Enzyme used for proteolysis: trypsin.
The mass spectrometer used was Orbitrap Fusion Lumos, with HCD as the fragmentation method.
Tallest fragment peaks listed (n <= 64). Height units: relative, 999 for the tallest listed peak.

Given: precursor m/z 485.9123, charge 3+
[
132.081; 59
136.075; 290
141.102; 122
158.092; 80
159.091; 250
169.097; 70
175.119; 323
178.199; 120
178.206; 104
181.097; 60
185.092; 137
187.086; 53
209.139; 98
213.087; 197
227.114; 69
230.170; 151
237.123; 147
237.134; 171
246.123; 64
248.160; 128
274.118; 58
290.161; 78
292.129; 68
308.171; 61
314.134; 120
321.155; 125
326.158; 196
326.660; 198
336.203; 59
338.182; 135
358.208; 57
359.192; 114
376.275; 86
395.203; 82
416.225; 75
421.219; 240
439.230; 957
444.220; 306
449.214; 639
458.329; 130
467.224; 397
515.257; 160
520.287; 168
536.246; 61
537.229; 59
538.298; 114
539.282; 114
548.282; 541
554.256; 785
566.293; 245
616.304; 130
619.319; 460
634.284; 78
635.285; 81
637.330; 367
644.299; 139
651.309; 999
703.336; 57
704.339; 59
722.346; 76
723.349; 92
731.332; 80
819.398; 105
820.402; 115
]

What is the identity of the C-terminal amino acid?
Residue: arginine (R).

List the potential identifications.
1. ETVHVAPAPDTYR, 0.99

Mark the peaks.
- y5+, 651.309
- y3+, 439.230
- y4+, 554.256
- b4-H2O+, 449.214
- b5-H2O+, 548.282
- b6-H2O+, 619.319
- b4+, 467.224
- b6+, 637.330
- y1+, 175.119
- Imm-Y, 136.075
- b5+, 566.293
- y3-H2O+, 421.219
- b2-H2O+, 213.087
- y5++, 326.158
- internal VH, 237.134
- y2+, 338.182
- y2-NH3+, 321.155
- internal AP-CO, 141.102
- internal PDT, 314.134
- a5+, 538.298
- y7+, 819.398
- internal VH-CO, 209.139
- y1-NH3+, 158.092
- y5-NH3+, 634.284
- y6+, 722.346
- internal AP, 169.097
- internal HVA, 308.171
- y4-H2O+, 536.246
- internal VHV, 336.203
- y6-H2O+, 704.339
- y4-NH3+, 537.229

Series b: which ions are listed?
b4, b5 and b6.

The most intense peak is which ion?
The ion observed at m/z 651.309 is y5+. It represents the last 5 residues (PDTYR), charge 1+.